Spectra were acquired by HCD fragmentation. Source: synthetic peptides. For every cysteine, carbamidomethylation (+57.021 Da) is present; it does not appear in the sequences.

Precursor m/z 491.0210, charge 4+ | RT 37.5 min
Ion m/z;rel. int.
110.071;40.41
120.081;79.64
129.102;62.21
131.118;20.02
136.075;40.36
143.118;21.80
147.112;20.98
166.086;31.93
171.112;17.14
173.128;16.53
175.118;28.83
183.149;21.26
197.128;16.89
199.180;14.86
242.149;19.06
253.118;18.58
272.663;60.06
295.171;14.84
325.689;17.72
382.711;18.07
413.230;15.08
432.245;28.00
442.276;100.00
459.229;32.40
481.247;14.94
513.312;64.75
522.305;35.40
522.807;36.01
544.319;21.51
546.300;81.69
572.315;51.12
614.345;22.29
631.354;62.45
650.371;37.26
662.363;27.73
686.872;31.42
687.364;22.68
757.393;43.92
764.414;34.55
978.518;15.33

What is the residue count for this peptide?
Residue count: 18.

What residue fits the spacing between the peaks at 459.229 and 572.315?
A gap of 113.086 fits leucine or isoleucine (L/I), residue mass 113.084.

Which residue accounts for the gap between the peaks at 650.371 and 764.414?
A residue mass of 114.043, that of asparagine (N), matches the observed gap of 114.043.

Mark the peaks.
175.118 y1 +R, 442.276 y4 +PVA, 513.312 y5 +A, 650.371 y6 +H, 325.689 y6++, 764.414 y7 +N, 382.711 y7++, 432.245 y8++ +V, 546.300 y10++ +LD, 631.354 y12++ +GL, 459.229 b4, 572.315 b5 +I, 757.393 b7 +QG, 481.247 y9-NH3++, 686.872 y13-NH3++, 544.319 a5, 143.118 int GL-CO, 171.112 int GL, 197.128 int PV, 242.149 int IQ, 110.071 imm(H)

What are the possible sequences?
SQRSIQGLLDVNHAPVAR (99%)

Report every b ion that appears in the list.
b4, b5 and b7.

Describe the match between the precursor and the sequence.
Expected m/z 491.0223; deviation -2.7 ppm.

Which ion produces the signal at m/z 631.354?
You are looking at y12++ at m/z 631.354, which corresponds to the last 12 residues (GLLDVNHAPVAR), charge 2+.

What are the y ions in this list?
y1, y4, y5, y6, y7, y8, y10 and y12.